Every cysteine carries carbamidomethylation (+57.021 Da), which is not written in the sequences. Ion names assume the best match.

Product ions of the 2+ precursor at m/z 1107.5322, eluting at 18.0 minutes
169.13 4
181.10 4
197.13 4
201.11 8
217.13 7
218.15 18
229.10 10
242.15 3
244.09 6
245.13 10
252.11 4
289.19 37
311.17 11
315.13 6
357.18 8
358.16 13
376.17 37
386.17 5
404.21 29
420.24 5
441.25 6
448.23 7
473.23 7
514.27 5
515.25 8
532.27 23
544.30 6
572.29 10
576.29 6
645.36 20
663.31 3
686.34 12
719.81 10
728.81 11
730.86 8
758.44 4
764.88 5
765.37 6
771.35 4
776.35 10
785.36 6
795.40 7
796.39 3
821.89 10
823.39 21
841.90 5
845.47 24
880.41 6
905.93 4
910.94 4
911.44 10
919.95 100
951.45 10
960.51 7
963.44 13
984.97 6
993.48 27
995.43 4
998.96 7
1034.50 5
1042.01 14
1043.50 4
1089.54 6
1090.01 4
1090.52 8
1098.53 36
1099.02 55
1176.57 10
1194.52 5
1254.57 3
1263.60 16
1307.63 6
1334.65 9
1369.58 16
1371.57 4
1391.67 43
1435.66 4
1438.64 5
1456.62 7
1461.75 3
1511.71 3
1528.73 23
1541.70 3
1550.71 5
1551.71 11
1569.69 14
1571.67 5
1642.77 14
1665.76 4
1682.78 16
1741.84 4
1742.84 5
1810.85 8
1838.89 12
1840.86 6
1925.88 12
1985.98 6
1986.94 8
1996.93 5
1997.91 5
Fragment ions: 218.15 y2; 289.19 y3; 404.21 y4; 532.27 y5; 645.36 y6; 758.44 y7; 845.47 y8; 960.51 y9; 1089.54 y10; 1176.57 y11; 1263.60 y12; 1334.65 y13; 1391.67 y14; 1528.73 y15; 764.88 y15^2+; 1642.77 y16; 821.89 y16^2+; 1741.84 y17; 1838.89 y18; 919.95 y18^2+; 1985.98 y19; 993.48 y19^2+; 1042.01 y20^2+; 229.10 b2; 376.17 b3; 473.23 b4; 572.29 b5; 686.34 b6; 823.39 b7; 880.41 b8; 951.45 b9; 1254.57 b12; 1369.58 b13; 1456.62 b14; 728.81 b14^2+; 1569.69 b15; 785.36 b15^2+; 1682.78 b16; 841.90 b16^2+; 1810.85 b17; 905.93 b17^2+; 1925.88 b18; 963.44 b18^2+; 1996.93 b19; 998.96 b19^2+; 514.27 y5-H2O; 515.25 y5-NH3; 1511.71 y15-NH3; 910.94 y18-H2O^2+; 911.44 y18-NH3^2+; 984.97 y19-NH3^2+; 358.16 b3-H2O; 719.81 b14-H2O^2+; 1551.71 b15-H2O; 776.35 b15-H2O^2+; 1665.76 b16-NH3; 201.11 a2; 544.30 a5; 795.40 a7; 1098.53 parent-H2O^2+; 1099.02 parent-NH3^2+; 169.13 internal PV-CO; 197.13 internal PV; 217.13 internal PF-CO; 242.15 internal LQ; 244.09 internal QD; 245.13 internal PF; 252.11 internal NH; 311.17 internal PVN; 315.13 internal QDA; 357.18 internal LQD; 386.17 internal QDAA; 441.25 internal PFPV; 448.23 internal PVNH; 576.29 internal PVNHGA; 1742.84 y17 M+1
Top hit: MPFPVNHGASSEDSLLQDAAK
Estimated confidence: near certain, 99%
Other candidates: none
Molecular formula: C95H148N26O33S | Intensity explained: 89% | From protein: Ubiquitin carboxyl-terminal hydrolase isozyme L1 (Uchl1, Q9R0P9)

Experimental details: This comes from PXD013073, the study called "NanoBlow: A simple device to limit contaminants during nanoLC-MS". The sample material stems from Mus musculus. Sample details: material: brain tryptic digest; dose: 500 ng peptide injected. The protein sample was treated with trypsin for digestion. MS/MS on Q Exactive, fragmentation by HCD.